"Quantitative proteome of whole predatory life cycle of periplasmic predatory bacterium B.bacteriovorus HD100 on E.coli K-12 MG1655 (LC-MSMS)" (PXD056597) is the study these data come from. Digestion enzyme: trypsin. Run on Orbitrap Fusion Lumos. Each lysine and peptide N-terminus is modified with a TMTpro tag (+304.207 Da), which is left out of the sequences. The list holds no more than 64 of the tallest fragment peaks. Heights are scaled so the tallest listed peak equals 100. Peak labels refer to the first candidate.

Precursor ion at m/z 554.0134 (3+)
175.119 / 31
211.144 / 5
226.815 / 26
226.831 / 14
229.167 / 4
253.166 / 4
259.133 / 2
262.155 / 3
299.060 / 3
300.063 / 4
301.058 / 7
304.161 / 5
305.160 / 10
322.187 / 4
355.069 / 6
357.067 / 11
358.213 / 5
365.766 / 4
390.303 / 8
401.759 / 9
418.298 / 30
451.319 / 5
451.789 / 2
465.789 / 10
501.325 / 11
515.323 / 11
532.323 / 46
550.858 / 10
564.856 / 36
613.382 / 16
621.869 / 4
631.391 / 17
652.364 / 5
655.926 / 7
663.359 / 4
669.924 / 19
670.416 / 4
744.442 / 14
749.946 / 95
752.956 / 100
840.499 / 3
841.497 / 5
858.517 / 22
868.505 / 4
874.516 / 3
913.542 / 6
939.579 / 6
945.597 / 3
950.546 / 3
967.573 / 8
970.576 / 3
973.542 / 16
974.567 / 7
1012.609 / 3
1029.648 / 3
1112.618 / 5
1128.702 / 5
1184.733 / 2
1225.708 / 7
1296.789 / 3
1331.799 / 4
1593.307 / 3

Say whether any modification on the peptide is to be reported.
None to report.

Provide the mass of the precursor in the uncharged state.
The value is 1659.018 Da, the product of (m/z − 1.00728) and 3.

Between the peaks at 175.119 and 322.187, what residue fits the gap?
Between the peaks lies a gap of 147.068, matching phenylalanine (F), for which the residue mass is 147.068.

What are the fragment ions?
y1 +R at 175.119; y2 +F at 322.187; y4 +PL at 532.323; y5 +V at 631.391; y7 +QV at 858.517; y8 +D at 973.542; y10 2+ +IR at 621.869; b1 +I at 418.298; b4 2+ +IRD at 401.759; b5 2+ +Q at 465.789; b6 2+ +V at 515.323; b7 +V at 1128.702; b7 2+ at 564.856; b8 2+ +P at 613.382; b9 2+ +L at 669.924; y2-NH3 at 305.160; y7-NH3 at 841.497; y9-NH3 at 1112.618; y10-NH3 at 1225.708; b5-NH3 at 913.542; b6-NH3 at 1012.609; a1 at 390.303; internal PL at 211.144; internal PLF at 358.213

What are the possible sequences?
IIRDQVVPLFR
Chance of being right: 99%